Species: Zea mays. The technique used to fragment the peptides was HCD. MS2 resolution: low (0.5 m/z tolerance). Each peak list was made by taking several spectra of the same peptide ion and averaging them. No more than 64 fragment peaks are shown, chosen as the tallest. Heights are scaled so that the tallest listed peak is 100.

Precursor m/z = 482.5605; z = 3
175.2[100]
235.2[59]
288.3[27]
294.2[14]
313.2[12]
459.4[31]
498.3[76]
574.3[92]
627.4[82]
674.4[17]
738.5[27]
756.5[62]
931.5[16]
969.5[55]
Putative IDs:
* QNPHNVEEWHR [0.99]
PTMs: none
Chemical formula: C62H88N22O19
Share of listed intensity explained: 64%
Order not fixed by the main ion series: Q1-H4, N5-V6, W9-H10
Explained peaks:
y1	175.2
y2-H2O	294.2
y3	498.3
y4	627.4
y5-H2O	738.5
y5	756.5
b8-NH3	931.5
y7	969.5